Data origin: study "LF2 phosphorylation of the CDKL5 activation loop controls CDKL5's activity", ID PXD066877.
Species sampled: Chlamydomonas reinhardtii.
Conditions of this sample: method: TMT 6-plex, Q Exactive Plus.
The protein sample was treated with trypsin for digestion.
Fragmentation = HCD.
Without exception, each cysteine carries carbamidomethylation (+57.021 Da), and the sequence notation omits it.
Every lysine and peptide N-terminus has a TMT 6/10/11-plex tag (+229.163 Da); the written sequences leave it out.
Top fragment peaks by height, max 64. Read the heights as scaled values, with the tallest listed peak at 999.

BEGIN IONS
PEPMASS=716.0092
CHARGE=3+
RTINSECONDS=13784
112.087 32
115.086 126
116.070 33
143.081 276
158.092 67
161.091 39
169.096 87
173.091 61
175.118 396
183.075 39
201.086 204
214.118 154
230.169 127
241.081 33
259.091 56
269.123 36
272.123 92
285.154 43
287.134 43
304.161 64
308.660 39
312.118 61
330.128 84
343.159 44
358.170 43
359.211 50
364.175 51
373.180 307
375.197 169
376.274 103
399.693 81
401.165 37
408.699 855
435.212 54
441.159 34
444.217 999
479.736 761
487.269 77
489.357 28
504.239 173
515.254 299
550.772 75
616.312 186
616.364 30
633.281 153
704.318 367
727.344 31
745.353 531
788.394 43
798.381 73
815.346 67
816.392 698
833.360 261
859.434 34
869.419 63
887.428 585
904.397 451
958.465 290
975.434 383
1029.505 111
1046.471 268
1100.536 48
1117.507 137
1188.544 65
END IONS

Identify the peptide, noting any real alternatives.
EQEEAAAAAAAAEAEEAER
Posterior probability: 0.99

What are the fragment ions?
{"175.118": "y1", "304.161": "y2", "375.197": "y3", "504.239": "y4", "633.281": "y5", "704.318": "y6", "833.360": "y7", "904.397": "y8", "975.434": "y9", "1046.471": "y10", "1117.507": "y11", "1188.544": "y12", "359.211": "b1", "487.269": "b2", "616.312": "b3", "745.353": "b4", "816.392": "b5", "887.428": "b6", "958.465": "b7", "1029.505": "b8", "1100.536": "b9", "158.092": "y1-NH3", "287.134": "y2-NH3", "358.170": "y3-NH3", "815.346": "y7-H2O", "727.344": "b4-H2O", "798.381": "b5-H2O", "869.419": "b6-H2O", "788.394": "a5", "859.434": "a6", "115.086": "internal-AA-CO", "143.081": "internal-AA", "173.091": "internal-EA-CO", "183.075": "internal-EA-H2O", "201.086": "internal-EA", "214.118": "internal-AAA", "241.081": "internal-EE-H2O", "259.091": "internal-EE", "272.123": "internal-EAA", "285.154": "internal-AAAA", "312.118": "internal-EEA-H2O", "330.128": "internal-EEA", "343.159": "internal-EAAA", "401.165": "internal-EEAA", "112.087": "imm(R-NH3)", "230.169": "whole tag"}